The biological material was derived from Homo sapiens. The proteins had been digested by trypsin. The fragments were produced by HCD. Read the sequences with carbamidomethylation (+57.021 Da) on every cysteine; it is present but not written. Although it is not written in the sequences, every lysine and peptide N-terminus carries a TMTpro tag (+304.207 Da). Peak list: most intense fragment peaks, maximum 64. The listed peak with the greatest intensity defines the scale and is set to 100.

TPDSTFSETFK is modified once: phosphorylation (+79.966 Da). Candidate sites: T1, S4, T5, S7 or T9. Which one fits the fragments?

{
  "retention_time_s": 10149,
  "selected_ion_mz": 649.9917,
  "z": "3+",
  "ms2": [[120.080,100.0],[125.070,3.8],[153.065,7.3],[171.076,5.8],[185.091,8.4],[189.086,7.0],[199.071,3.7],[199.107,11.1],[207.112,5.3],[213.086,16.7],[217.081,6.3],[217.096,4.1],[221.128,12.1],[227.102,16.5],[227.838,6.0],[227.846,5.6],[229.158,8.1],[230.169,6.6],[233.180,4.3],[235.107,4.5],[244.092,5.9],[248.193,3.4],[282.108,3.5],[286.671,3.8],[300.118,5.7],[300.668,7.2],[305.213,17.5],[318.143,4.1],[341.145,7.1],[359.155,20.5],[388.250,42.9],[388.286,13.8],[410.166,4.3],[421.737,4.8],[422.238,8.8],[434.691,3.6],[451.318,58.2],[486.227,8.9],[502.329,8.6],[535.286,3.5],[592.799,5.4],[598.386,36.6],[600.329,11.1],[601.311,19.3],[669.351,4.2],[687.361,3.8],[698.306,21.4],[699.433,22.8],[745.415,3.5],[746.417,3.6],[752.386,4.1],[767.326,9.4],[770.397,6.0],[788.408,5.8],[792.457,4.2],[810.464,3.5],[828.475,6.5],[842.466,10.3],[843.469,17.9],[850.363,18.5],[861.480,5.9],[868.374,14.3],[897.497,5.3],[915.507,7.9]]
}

It sits on T1: T(+79.97)PDSTFSETFK. T1, not S4, is consistent with b1 at 486.227 and b3 at 698.306. For b1 at 486.227 and b3 at 698.306, T1 gives a match and placement on T5 gives none. With the modification on T1 there is a fit to b1 at 486.227, b3 at 698.306 and y5 at 915.507; with it on S7 there is not.

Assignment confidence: 0.99
Marked peaks: 451.318: y1; 598.386: y2; 699.433: y3; 828.475: y4; 915.507: y5; 486.227: b1; 698.306: b3; 810.464: y4-H2O; 897.497: y5-H2O; 600.329: b3-H3PO4; 687.361: b4-H3PO4; 767.326: b4-H2O; 788.408: b5-H3PO4; 868.374: b5-H2O; 171.076: int(ST-H2O); 185.091: int(PD-CO); 189.086: int(ST); 199.071: int(SE-H2O); 207.112: int(FS-CO); 213.086: int(PD); 217.081: int(SE); 217.096: int(FS-H2O); 235.107: int(FS); 282.108: int(PDS-H2O); 300.118: int(PDS); 120.080: imm F; 305.213: whole tag